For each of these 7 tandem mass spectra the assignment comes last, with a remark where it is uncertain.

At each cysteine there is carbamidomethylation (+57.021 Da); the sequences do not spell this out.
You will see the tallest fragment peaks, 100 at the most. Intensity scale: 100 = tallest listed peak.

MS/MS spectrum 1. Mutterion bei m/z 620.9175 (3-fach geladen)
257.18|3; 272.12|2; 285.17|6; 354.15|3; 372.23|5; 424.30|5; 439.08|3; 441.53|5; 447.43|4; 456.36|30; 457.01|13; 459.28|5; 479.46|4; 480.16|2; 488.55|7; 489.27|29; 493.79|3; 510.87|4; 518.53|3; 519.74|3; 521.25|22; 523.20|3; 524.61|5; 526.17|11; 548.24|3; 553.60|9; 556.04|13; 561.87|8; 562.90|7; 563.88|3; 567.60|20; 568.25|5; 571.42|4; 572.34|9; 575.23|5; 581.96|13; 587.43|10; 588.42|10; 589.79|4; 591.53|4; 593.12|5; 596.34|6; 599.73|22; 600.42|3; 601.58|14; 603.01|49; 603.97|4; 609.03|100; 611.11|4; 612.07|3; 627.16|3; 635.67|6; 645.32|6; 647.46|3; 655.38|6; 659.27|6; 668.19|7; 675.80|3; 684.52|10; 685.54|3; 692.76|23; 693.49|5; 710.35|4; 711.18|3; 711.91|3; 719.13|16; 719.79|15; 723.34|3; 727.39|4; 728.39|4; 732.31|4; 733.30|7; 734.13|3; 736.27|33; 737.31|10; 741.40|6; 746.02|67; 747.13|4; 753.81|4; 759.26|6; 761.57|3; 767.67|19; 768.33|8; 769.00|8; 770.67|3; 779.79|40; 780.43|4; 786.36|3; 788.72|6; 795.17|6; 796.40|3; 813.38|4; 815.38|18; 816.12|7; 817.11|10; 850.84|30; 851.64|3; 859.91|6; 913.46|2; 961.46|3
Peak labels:
* 272.12 = y2
* 285.17 = b4
* 372.23 = b5
* 439.08 = y3
* 459.28 = b6
* 526.17 = y4
* 553.60 = b12 2+
* 599.73 = y11-H2O 2+
* 609.03 = y11 2+
* 645.32 = b7
* 655.38 = y5
* 692.76 = y12-H2O 2+
* 732.31 = b8
* 736.27 = y13-H2O 2+
* 779.79 = y14-H2O 2+
* 813.38 = y7
* 815.38 = y15-H2O 2+
* 850.84 = y16-H2O 2+
* 961.46 = b10
Likeliest peptide: AAAASSWSDNSGTESS(ph)PR (fairly confident, 95%)
Elemental formula: C71H110N23O34P
Monoisotopic mass: 1859.7323 Da
Backbone bonds with an ion: 12 of 17

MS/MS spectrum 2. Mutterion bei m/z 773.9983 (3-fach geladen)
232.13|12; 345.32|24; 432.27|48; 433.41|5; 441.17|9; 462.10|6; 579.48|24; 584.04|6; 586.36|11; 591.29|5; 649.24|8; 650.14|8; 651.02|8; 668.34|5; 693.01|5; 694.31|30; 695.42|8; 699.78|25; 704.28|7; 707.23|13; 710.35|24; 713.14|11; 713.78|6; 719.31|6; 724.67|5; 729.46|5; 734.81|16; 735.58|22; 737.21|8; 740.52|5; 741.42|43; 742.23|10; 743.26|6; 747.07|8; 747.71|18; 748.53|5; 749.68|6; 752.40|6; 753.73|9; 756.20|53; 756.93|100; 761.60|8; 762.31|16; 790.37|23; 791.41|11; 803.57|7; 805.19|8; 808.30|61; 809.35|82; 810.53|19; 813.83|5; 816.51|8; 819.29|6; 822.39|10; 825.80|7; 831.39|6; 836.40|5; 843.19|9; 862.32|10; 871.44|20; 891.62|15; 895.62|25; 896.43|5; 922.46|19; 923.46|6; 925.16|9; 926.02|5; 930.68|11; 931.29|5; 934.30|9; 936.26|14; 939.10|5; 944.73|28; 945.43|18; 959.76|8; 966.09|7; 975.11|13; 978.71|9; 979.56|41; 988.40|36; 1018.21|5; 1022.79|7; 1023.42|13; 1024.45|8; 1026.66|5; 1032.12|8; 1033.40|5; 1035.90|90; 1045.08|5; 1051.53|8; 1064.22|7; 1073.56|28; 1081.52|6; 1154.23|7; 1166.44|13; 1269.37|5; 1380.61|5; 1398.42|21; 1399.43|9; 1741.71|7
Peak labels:
* 232.13 = y2
* 345.32 = y3
* 432.27 = y4
* 433.41 = y4 isotope
* 441.17 = b5-H3PO4
* 584.04 = y10 2+
* 586.36 = b12-H3PO4 2+
* 649.24 = y11 2+
* 694.31 = y6
* 695.42 = y6 isotope
* 699.78 = b13 2+
* 704.28 = y12-H2O 2+
* 707.23 = b14-H3PO4 2+
* 710.35 = b8-H3PO4
* 713.14 = y12 2+
* 719.31 = b7-H2O
* 737.21 = b7
* 741.42 = precursor-H3PO4 3+
* 756.20 = b14 2+
* 756.93 = y13 2+
* 790.37 = b8-H2O
* 808.30 = b8
* 809.35 = y7
* 810.53 = y7 isotope
* 813.83 = b15 2+
* 822.39 = b16-H3PO4 2+
* 843.19 = y15 2+
* 862.32 = b16-H2O 2+
* 871.44 = b16 2+
* 891.62 = y16 2+
* 922.46 = y8
* 923.46 = y8 isotope
* 944.73 = b17 2+
* 975.11 = y17 2+
* 979.56 = b18-H2O 2+
* 988.40 = b18 2+
* 1023.42 = b10
* 1032.12 = y18 2+
* 1033.40 = y9-H2O
* 1035.90 = b19-H2O 2+
* 1045.08 = b19 2+
* 1051.53 = y9
* 1073.56 = b20 2+
* 1081.52 = y19 2+
* 1166.44 = y10
* 1269.37 = b12
* 1398.42 = b13
* 1399.43 = b13 isotope
* 1741.71 = b16
Likeliest peptide: ASVNS(ph)PTASQMDELDDFSIGR (fairly confident, 95%)
Elemental formula: C92H147N26O40PS
Monoisotopic mass: 2318.9726 Da
Backbone bonds with an ion: 19 of 20

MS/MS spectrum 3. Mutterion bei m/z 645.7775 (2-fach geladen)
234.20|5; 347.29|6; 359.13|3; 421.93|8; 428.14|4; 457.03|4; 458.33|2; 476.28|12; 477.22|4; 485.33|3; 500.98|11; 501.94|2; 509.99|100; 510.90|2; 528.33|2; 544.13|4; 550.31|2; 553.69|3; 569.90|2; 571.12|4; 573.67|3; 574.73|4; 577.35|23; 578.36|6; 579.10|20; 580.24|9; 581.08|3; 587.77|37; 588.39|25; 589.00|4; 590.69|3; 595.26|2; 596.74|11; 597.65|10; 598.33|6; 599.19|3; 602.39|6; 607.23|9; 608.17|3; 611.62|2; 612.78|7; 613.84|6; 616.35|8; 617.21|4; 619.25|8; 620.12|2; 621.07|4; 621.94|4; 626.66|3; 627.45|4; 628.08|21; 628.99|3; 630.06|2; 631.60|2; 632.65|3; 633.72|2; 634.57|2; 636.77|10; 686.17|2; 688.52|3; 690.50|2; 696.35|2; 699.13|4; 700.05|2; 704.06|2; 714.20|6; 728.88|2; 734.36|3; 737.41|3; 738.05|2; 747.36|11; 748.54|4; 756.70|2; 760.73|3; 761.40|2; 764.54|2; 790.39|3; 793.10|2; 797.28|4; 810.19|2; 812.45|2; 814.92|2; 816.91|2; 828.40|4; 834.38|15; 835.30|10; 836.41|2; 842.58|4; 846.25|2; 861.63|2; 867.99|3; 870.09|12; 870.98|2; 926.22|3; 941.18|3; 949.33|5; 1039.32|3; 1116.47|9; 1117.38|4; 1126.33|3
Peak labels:
* 234.20 = y2
* 347.29 = y3
* 359.13 = b4-H3PO4
* 457.03 = b4
* 476.28 = y4
* 477.22 = y4 isotope
* 509.99 = y10-H3PO4 2+
* 544.13 = b5
* 577.35 = y5
* 578.36 = y5 isotope
* 596.74 = precursor-H3PO4 2+
* 616.35 = b7-H3PO4
* 617.21 = b7-H3PO4 isotope
* 636.77 = precursor-H2O 2+
* 690.50 = y6
* 714.20 = b7
* 747.36 = y7
* 748.54 = y7 isotope
* 797.28 = b8-H2O
* 834.38 = y8
* 835.30 = y8 isotope
* 926.22 = b9-H2O
* 1039.32 = b10-H2O
* 1116.47 = y10
* 1117.38 = y10 isotope
* 1126.33 = b11-H2O
Likeliest peptide: SSS(ph)DSGLTELSK (leaning, 80%) / SS(ph)SDSGLTELSK (doubtful, 15%)

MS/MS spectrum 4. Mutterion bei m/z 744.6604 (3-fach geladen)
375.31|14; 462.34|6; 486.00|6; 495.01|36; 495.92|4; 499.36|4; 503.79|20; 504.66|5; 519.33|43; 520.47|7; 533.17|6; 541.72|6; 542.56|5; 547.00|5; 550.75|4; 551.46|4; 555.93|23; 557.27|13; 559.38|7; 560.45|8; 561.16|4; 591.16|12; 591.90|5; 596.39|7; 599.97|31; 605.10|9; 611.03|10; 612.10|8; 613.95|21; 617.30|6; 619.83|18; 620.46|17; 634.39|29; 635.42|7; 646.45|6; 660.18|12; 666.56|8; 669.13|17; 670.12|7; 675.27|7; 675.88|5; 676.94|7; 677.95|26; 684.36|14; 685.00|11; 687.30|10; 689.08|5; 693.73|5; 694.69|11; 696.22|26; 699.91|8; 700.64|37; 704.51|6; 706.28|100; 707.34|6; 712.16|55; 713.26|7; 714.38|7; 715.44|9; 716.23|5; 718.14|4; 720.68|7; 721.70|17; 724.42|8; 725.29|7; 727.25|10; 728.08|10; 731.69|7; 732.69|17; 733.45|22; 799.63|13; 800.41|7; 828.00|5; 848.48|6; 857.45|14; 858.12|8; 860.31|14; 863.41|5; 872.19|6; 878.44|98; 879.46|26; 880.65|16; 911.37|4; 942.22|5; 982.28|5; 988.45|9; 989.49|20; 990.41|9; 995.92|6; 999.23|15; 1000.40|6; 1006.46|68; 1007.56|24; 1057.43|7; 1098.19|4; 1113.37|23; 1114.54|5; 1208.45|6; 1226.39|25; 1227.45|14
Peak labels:
* 375.31 = y3 or y7 2+
* 462.34 = y4
* 503.79 = y9 2+
* 519.33 = y5
* 520.47 = y5 isotope
* 557.27 = b10 2+
* 559.38 = b5
* 560.45 = y10 2+
* 613.95 = b11 2+
* 634.39 = y6
* 635.42 = y6 isotope
* 646.45 = b6
* 677.95 = b12 2+
* 712.16 = precursor-H3PO4 3+
* 715.44 = b7-H3PO4
* 733.45 = b13-H2O 2+
* 857.45 = b15 2+
* 878.44 = y8
* 879.46 = y8 isotope
* 988.45 = y9-H2O
* 989.49 = y9-NH3
* 990.41 = y9-NH3 isotope
* 995.92 = y18 2+
* 1006.46 = y9
* 1007.56 = y9 isotope
* 1113.37 = b10
* 1114.54 = b10 isotope
Likeliest peptide: LKTESSS(ph)ADNIQEDDGSSLR (tentative, 55%) / LKTESS(ph)SADNIQEDDGSSLR (doubtful, 30%) / LKTES(ph)SSADNIQEDDGSSLR (doubtful, 10%)

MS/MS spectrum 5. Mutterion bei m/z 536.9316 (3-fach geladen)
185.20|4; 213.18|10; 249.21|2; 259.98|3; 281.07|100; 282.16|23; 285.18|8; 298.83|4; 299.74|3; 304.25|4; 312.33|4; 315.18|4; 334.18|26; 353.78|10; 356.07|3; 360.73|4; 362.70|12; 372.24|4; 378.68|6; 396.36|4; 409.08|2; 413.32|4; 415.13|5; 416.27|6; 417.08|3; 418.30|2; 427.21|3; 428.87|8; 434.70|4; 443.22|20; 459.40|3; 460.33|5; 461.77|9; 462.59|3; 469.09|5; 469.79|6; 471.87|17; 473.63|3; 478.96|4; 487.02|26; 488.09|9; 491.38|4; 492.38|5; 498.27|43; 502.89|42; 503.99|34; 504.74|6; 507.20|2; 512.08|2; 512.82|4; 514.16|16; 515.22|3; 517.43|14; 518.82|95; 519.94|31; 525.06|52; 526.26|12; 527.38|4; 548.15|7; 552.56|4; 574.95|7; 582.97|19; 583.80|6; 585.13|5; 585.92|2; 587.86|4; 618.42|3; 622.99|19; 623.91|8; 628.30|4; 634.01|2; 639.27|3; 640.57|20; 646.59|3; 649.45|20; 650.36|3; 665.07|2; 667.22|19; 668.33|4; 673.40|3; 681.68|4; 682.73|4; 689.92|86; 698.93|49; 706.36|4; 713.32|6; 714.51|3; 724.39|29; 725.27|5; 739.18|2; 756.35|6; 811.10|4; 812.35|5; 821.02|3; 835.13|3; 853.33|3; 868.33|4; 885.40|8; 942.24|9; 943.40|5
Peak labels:
* 213.18 = b2
* 285.18 = y5-H3PO4 2+
* 312.33 = b3
* 334.18 = y5 2+
* 356.07 = y2
* 362.70 = y6 2+
* 443.22 = b4 or b8 2+
* 469.09 = y3
* 471.87 = b9 2+
* 514.16 = b5
* 515.22 = b5 isotope
* 628.30 = b6
* 649.45 = y11 2+
* 667.22 = y5
* 668.33 = y5 isotope
* 689.92 = y12-H2O 2+
* 698.93 = y12 2+
* 724.39 = y6
* 725.27 = y6 isotope
* 756.35 = b7
* 853.33 = y7
* 885.40 = b8
* 942.24 = b9
* 943.40 = b9 isotope
Likeliest peptide: IVVMANQEGPTIT(ph)R (leaning, 70%) / IVVMANQEGPT(ph)ITR (doubtful, 25%)

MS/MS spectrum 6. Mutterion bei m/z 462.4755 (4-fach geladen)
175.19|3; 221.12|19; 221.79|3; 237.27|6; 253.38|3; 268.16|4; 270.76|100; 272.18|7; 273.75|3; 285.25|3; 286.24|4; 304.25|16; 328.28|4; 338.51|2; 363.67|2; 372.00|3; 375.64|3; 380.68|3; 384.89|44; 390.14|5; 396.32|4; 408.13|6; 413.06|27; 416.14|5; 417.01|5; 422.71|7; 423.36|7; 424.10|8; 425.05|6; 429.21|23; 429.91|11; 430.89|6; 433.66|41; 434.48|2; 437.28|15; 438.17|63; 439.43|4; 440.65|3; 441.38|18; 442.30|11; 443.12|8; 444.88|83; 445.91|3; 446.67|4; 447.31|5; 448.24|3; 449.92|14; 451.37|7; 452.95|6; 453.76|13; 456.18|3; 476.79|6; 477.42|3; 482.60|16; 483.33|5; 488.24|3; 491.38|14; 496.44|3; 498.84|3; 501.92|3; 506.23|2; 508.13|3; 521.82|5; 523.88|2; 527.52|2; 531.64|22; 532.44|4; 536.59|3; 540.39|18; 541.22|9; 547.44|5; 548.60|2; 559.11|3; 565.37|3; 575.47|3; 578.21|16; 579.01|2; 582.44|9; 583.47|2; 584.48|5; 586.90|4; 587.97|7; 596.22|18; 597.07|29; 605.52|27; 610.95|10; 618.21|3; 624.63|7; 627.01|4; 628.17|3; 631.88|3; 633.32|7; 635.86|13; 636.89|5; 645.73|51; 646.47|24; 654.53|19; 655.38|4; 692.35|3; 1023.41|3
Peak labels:
* 175.19 = y1
* 221.12 = y3 2+
* 270.76 = y4 2+
* 285.25 = b2
* 304.25 = y2
* 384.89 = y6 2+
* 433.66 = b8-H3PO4 2+ or y7-H2O 2+
* 438.17 = precursor-H3PO4 4+
* 441.38 = y3
* 483.33 = b4
* 491.38 = b9-H3PO4 2+
* 540.39 = y4
* 582.44 = b5
* 583.47 = b5 isotope
* 597.07 = b10 2+
* 605.52 = b11-H3PO4 2+
* 645.73 = b11-H2O 2+ or b11-NH3 2+
* 654.53 = b11 2+
Likeliest peptide: QRPTVS(ph)KSDLDVHER (fairly confident, 85%) / QRPTVSKS(ph)DLDVHER (doubtful, 10%)
Elemental formula: C73H124N25O29P
Monoisotopic mass: 1845.8734 Da
Backbone bonds with an ion: 9 of 14
Protein's organism: Arabidopsis thaliana

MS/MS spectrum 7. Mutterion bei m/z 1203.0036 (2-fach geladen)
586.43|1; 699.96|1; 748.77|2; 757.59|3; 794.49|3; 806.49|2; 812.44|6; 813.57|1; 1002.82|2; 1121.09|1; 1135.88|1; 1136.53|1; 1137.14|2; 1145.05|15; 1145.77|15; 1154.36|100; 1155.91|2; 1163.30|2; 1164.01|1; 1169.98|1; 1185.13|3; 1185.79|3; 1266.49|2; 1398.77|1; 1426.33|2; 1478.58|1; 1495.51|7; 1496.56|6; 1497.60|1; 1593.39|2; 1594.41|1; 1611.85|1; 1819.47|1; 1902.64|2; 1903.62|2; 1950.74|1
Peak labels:
* 757.59 = y13-H3PO4 2+
* 806.49 = y13 2+
* 812.44 = y7
* 813.57 = y7 isotope
* 1154.36 = precursor-H3PO4 2+
* 1495.51 = b12-H3PO4
* 1950.74 = b16-H3PO4
Likeliest peptide: (ac)-MEVYNDDTEMRS(ph)PETQPIK (confident, 98%)
Elemental formula: C97H154N25O40PS2
Monoisotopic mass: 2403.9964 Da
Backbone bonds with an ion: 2 of 18
Protein's organism: Arabidopsis thaliana

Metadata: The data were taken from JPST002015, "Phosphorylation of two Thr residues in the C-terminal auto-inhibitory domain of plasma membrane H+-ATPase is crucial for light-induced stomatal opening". The sample was obtained from Arabidopsis thaliana. The study asks how blue light activates the plasma membrane H+-ATPase in Arabidopsis guard cells. Guard cell protoplasts pre-illuminated with red light were given a blue light pulse and sampled before and at timepoints after the pulse for phosphoproteome analysis. Site-directed mutants of AHA1 phosphosites were used to test function. Guard cell protoplasts stopped with TCA; urea lysis, reduction/alkylation, Lys-C/trypsin digestion, phosphopeptide enrichment by HAMMOC (lactic acid-modified titania); nanoLC-MS/MS on C18, LTQ-Orbitrap, DDA top-10. Proteolytic enzyme: trypsin. Analysis was carried out on LTQ Orbitrap. Expect fragment mass errors of up to 0.5 m/z.